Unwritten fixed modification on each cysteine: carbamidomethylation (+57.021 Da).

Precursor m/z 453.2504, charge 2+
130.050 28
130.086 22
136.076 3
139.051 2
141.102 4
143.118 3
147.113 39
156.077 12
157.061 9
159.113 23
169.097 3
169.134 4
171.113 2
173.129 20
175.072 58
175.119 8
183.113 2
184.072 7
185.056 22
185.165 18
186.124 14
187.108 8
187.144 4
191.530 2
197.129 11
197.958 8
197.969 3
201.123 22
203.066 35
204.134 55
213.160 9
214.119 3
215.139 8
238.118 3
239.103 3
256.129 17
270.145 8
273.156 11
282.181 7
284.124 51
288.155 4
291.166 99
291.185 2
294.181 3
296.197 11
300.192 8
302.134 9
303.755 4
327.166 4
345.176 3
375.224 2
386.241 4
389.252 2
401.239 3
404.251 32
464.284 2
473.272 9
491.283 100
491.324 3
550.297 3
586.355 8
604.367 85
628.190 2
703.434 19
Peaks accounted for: 147.113 (y1 +K), 204.134 (y2 +G), 291.166 (y3 +S), 404.251 (y4 +L), 491.283 (y5 +S), 604.367 (y6 +I), 703.434 (y7 +V), 203.066 (b2 +DS), 302.134 (b3 +V), 130.086 (y1-NH3), 186.124 (y2-H2O), 187.108 (y2-NH3), 273.156 (y3-H2O), 386.241 (y4-H2O), 473.272 (y5-H2O), 586.355 (y6-H2O), 185.056 (b2-H2O), 284.124 (b3-H2O), 175.072 (a2), 173.129 (internal IS-CO), 183.113 (internal IS-H2O), 185.165 (internal VI-CO), 201.123 (internal IS), 213.160 (internal VI), 270.145 (internal SLS-H2O), 282.181 (internal SVI-H2O), 288.155 (internal SLS), 300.192 (internal SVI), 345.176 (internal SLSG), 401.239 (internal ISLS)
Sequence: DSVISLSGK
Certainty: 99%
PTMs: none | Formula: C38H68N10O15 | Monoisotopic mass: 904.4866 Da | Precursor mass error: -0.3 ppm | Intensity explained: 79% | Backbone bonds with an ion: 7 of 8 | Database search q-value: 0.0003 | From protein: Superoxide dismutase [Cu-Zn] (SOD1, P00443) | Protein positions: 102-110

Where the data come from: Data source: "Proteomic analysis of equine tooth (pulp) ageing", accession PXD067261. Taxonomy: Equus caballus. Recorded for this sample: material: dental pulp of cheek tooth; extract: guanidine hydrochloride extract. Digested with trypsin. Spectra from Q Exactive HF.